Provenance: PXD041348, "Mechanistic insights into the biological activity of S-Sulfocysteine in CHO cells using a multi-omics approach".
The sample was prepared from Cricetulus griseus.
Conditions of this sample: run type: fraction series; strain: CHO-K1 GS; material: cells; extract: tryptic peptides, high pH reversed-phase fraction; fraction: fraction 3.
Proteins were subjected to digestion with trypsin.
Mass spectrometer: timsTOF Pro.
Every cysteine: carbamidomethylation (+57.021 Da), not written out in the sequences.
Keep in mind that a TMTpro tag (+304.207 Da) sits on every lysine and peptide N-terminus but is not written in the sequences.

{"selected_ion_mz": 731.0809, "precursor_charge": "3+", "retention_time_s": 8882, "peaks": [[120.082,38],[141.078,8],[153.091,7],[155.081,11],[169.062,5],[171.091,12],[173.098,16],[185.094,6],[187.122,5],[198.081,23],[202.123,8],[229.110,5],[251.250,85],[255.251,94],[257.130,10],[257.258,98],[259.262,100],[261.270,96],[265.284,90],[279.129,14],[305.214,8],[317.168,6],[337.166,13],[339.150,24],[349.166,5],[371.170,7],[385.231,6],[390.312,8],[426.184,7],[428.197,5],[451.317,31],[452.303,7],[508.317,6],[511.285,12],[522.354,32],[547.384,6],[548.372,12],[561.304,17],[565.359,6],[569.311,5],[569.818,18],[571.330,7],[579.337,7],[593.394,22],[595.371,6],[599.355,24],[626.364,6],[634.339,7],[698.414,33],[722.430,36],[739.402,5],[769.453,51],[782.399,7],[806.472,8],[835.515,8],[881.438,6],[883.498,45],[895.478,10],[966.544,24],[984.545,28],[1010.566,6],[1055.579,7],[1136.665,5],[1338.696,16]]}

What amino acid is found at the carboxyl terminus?
K, lysine.

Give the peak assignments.
y1 +K = 451.317; y2 +A = 522.354; y3 +A = 593.394; y4 +E = 722.430; y5 +L = 835.515; b2 +FF = 599.355; b3 +V = 698.414; b4 +A = 769.453; b5 +N = 883.498; b6 +T = 984.545; b7 +A = 1055.579; b6-H2O = 966.544; b10-H2O = 1338.696; Imm-F = 120.082; whole tag = 305.214

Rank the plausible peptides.
#1 FFVANTATEALEAAK [99%]